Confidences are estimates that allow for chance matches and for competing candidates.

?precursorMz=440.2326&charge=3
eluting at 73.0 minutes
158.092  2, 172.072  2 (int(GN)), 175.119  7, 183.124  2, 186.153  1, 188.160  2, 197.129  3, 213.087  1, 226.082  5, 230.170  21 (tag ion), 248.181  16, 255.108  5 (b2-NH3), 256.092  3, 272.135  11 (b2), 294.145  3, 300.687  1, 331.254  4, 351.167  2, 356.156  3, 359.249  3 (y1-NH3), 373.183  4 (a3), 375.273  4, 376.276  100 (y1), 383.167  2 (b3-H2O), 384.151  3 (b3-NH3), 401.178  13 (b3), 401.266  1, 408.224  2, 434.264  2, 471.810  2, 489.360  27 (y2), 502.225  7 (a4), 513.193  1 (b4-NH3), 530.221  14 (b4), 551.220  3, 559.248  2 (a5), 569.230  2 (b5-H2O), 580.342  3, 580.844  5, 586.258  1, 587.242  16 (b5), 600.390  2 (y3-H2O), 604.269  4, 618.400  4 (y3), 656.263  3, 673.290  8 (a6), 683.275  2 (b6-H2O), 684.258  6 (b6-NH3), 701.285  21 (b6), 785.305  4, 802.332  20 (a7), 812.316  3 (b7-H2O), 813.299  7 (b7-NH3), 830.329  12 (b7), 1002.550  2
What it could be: {"RDEEGNEIK(+229.16)": "high, 99%"}
Theoretical neutral mass: 1317.6727 Da
Precursor error: +2.4 ppm
Bond coverage: 7 of 8
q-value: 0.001
Stretches of unproven order: R1-D2

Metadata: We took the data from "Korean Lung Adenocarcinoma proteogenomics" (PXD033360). The sample was taken from Homo sapiens. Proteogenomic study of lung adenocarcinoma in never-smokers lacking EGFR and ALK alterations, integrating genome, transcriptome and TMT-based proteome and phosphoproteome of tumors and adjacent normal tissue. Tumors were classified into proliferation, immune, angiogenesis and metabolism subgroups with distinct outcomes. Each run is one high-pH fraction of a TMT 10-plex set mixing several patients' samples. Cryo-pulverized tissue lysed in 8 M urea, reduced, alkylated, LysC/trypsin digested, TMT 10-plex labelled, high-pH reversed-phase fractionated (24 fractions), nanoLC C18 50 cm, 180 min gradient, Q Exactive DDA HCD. The sample: material: lung tissue; clinical group: never-smoker lung adenocarcinoma without EGFR or ALK alteration; extract: tryptic peptides, high-pH reversed-phase fraction, global proteome; fraction: 18. Proteolytic enzyme: trypsin. The peptide ions were fragmented by HCD; the mass spectrometer was Q Exactive.